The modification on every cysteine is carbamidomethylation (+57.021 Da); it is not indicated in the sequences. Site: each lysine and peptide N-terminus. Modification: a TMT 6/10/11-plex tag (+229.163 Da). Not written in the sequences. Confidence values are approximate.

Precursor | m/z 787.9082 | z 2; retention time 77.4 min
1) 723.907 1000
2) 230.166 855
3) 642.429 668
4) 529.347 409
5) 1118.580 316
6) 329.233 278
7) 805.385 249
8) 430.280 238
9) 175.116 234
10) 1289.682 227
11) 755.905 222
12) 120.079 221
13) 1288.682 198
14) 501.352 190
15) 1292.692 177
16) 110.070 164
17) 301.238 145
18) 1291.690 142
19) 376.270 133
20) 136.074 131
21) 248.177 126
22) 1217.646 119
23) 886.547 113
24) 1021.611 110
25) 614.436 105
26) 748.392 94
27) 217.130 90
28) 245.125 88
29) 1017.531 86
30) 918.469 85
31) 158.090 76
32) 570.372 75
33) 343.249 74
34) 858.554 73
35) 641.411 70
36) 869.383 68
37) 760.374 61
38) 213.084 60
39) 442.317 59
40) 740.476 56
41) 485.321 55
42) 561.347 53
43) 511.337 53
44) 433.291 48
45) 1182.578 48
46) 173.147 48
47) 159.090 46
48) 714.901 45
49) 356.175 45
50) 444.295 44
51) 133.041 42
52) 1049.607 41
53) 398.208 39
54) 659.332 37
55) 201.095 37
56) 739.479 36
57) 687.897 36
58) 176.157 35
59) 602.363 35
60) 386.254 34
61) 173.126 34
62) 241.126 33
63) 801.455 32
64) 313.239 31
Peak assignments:
ion	m/z
y1	175.116
b1	329.233
b2	430.280
b3	529.347
b4	642.429
b5	739.479
b6	886.547
b7	1049.607
y1-NH3	158.090
y7-CH4SO	869.383
y10-CH4SO	1182.578
b3-H2O	511.337
a1	301.238
a3	501.352
a4	614.436
a6	858.554
a7	1021.611
prec-CH4SO 2+	755.905
imm. F	120.079
imm. Y	136.074
cleaved tag	230.166
Proposed peptide: VTVIPFYM(ox)GM(ox)R
Certainty: 99%
Could also be: none
PTMs: oxidation on M8 and oxidation on M10
Chemical formula: C69[13C]4H116N15[15N]O18S2
Monoisotopic mass: 1573.8199 Da
Bond coverage: 8 of 10
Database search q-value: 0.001
Taxon: Mus musculus
Observed mass: 1573.802 Da
Order taken from the database: M8-M10

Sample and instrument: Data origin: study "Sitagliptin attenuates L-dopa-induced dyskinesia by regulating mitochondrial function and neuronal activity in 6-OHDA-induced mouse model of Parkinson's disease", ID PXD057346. Biological source: Mus musculus. Experimental condition: run type: fraction series; material: striatum; mixed conditions: vehicle + L-dopa and sitagliptin + L-dopa; fraction: fraction 01. Digestion enzyme: trypsin. MS instrument: Orbitrap Exploris 240 | fragmentation: HCD.